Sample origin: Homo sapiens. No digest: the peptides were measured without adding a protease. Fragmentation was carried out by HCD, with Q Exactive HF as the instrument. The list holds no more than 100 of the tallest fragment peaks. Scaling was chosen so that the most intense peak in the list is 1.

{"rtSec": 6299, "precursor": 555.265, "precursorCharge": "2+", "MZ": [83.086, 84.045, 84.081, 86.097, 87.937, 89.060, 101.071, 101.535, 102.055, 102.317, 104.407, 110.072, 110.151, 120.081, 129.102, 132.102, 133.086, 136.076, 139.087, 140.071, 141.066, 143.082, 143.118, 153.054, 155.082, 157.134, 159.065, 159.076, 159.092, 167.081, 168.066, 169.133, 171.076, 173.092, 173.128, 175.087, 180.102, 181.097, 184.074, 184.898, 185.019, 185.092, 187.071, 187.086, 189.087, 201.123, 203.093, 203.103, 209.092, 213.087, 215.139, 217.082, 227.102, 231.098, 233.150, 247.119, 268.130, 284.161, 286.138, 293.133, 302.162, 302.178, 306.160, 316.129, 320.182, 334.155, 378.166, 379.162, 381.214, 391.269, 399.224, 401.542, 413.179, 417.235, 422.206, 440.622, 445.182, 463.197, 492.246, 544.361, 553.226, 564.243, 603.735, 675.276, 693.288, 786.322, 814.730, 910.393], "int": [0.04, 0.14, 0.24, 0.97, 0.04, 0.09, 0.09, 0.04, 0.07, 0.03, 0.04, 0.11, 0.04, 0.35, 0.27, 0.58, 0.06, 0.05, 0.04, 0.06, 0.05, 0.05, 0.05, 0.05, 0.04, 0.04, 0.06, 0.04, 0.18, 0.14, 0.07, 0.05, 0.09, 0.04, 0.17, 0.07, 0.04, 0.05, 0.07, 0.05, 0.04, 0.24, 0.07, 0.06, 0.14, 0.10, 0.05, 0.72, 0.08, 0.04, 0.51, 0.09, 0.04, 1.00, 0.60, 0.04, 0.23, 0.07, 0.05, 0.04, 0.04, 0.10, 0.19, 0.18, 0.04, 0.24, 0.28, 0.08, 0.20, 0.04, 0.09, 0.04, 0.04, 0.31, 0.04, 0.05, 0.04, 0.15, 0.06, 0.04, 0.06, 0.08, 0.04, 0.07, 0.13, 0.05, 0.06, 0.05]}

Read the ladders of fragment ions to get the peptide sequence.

Given a precursor m/z of 555.265 and a charge of 2+, the neutral mass equals 1108.515 Da.

y series from the C-terminal end, starting value H2O + H+ (19.018):
y1 132.102: +113.084 = L/I
y2 233.150: +101.048 = T
y3 320.182: +87.032 = S
y4 417.235: +97.053 = P
Gap from the last y ion to MH+: 692.29 = a stretch of undetermined residues

b ions read from the N-terminal end; the starting point is a proton (1.007):
b2 231.098: +230.091 = a gap that could be E + T, or M + V
b3 378.166: +147.068 = F
b4 564.243: +186.077 = W
b5 693.288: +129.045 = E

Sequence with mass gaps: {230.091}FWEPSTL. L stands for leucine or isoleucine, which have the same mass.

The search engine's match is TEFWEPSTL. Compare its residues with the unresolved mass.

TE weighs 230.090, for the gap of 230.091.
Calculated mass 1108.508 Da; observed 1108.515 Da.

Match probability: 0.99
Matched peaks: 84.05 [imm(E-H2O)] | 86.10 [imm(L/I)] | 102.06 [imm(E)] | 120.08 [imm(F)] | 132.10 [y1] | 159.09 [imm(W)] | 167.08 [internal PS-H2O] | 171.08 [internal ST-H2O] | 185.09 [internal PS] | 189.09 [internal ST] | 203.10 [a2] | 209.09 [internal EP-H2O] | 213.09 [b2-H2O] | 215.14 [y2-H2O] | 227.10 [internal EP] | 231.10 [b2] | 233.15 [y2] | 268.13 [internal PST-H2O] | 286.14 [internal PST] | 306.16 [internal FW-CO] | 316.13 [internal WE] | 320.18 [y3] | 334.16 [internal FW] | 378.17 [b3] | 399.22 [y4-H2O] | 413.18 [internal WEP] | 417.24 [y4] | 463.20 [internal EFW] | 564.24 [b4] | 675.28 [b5-H2O] | 693.29 [b5]